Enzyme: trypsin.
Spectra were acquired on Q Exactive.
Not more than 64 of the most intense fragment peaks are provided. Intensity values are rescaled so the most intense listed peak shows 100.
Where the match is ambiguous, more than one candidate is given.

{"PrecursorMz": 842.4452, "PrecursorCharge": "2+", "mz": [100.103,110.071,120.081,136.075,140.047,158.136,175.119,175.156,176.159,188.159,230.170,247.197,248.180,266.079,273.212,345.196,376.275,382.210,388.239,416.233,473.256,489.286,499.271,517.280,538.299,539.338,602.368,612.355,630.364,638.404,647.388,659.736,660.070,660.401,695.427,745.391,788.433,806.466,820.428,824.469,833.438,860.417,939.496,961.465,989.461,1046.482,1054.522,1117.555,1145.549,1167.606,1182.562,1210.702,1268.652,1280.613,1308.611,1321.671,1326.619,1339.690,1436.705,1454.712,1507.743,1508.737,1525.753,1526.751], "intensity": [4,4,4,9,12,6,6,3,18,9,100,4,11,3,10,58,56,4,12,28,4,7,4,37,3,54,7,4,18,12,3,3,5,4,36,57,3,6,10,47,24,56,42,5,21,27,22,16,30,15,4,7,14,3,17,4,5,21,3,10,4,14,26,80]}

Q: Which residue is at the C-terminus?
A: It is lysine (K).

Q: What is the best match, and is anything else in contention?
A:
- (tmt)-DATLDDEGVYK(tmt) (0.99)

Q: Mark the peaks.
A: 230.170 = cleaved tag, 345.196 = b_1, 745.391 = b_5, 860.417 = b_6, 376.275 = y_1, 539.338 = y_2, 824.469 = y_5, 939.496 = y_6, 517.280 = b_3, 695.427 = y_4, 1145.549 = b_9, 416.233 = b_2, 1046.482 = b_8, 833.438 = p-H2O^2, 1054.522 = y_7, 1339.690 = y_10, 989.461 = b_7, 630.364 = b_4, 1308.611 = b_10, 1117.555 = a_9, 1167.606 = y_8, 1268.652 = y_9, 388.239 = a_2, 638.404 = y_3, 136.075 = immonium Y, 489.286 = a_3, 602.368 = a_4, 806.466 = y_5-H2O, 961.465 = a_7, 499.271 = b_3-H2O, 1321.671 = y_10-H2O, 612.355 = b_4-H2O, 1280.613 = a_10

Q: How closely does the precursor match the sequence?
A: The calculated m/z comes out at 842.4457, for an error of -0.6 ppm.

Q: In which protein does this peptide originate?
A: Ig-like domain-containing protein (NEMVEDRAFT_v1g60863, A7RGL5), residues 399 to 409.

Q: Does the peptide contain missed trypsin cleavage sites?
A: No missed sites.